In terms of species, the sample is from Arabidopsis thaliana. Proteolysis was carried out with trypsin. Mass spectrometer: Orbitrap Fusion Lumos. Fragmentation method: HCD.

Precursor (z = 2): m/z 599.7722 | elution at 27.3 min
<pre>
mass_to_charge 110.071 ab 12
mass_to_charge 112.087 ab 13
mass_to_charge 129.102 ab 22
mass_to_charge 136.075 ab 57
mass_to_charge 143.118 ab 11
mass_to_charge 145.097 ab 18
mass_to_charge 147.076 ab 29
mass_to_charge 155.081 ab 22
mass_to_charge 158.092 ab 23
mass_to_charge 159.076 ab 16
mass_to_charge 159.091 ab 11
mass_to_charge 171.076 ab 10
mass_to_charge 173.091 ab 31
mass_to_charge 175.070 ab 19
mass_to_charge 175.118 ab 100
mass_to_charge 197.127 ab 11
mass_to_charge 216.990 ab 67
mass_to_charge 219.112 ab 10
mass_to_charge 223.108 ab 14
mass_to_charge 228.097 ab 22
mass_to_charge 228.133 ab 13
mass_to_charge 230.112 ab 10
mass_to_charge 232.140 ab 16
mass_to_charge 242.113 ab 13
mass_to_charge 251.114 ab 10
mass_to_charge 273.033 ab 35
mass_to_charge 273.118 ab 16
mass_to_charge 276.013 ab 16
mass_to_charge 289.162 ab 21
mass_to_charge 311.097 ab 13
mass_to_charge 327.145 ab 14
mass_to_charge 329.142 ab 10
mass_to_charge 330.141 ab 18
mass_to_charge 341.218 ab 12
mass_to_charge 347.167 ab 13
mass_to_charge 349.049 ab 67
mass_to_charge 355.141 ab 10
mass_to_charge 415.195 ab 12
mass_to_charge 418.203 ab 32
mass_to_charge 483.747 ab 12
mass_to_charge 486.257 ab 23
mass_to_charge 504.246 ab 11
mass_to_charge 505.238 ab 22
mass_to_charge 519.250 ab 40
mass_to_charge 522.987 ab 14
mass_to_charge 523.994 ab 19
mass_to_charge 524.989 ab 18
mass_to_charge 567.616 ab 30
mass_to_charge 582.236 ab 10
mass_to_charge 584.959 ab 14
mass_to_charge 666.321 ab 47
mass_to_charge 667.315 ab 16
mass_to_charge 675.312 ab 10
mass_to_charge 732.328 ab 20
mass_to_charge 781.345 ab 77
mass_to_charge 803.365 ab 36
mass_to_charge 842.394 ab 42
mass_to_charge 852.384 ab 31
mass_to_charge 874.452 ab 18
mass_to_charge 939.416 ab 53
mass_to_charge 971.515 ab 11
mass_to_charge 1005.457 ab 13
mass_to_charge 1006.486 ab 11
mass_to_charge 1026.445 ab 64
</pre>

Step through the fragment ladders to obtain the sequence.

A precursor at m/z 599.7722 with charge 2+ means a neutral mass of 1197.530 Da.

For the y series, read from the C-terminus and start from water plus a proton (19.018):
y1 175.118: +156.100 = R
y2 289.162: +114.044 = N
y3 418.203: +129.041 = E
y4 519.250: +101.047 = T
y5 666.321: +147.071 = F
y ion 852.384: +186.063 = a mass that would fit W, or A + D, or E + G
y ion 939.416: +87.032 = S
y ion 1026.445: +87.029 = S
From the end of the y ladder to the whole peptide (MH+): 172.09 = a mass that would fit A + T

The b series is read from the N-terminus and starts from a proton (1.007):
b2 173.091: +172.084 = a mass that would fit A + T
b ion 781.345: +608.254 = an unread stretch
From the final b ion to the full peptide (MH+, water subtracted): 399.18 = an unread stretch

Result: [gap 172.084]SS[gap 186.063]FTENR, incomplete where a mass is shown.

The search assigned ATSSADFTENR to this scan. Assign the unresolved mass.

172.084 = AT (calculated 172.085)
186.063 = AD (calculated 186.064)
Whole peptide: calculated 1197.526 Da, measured 1197.530.

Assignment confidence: 99%
Interpreted peaks:
| m/z | ion |
|---|---|
| 175.118 | y1 |
| 289.162 | y2 |
| 418.203 | y3 |
| 519.250 | y4 |
| 666.321 | y5 |
| 852.384 | y7 |
| 939.416 | y8 |
| 1026.445 | y9 |
| 173.091 | b2 |
| 781.345 | b8 |
| 158.092 | y1-NH3 |
| 155.081 | b2-H2O |
| 242.113 | b3-H2O |
| 329.142 | b4-H2O |
| 145.097 | a2 |
| 112.087 | imm(R-NH3) |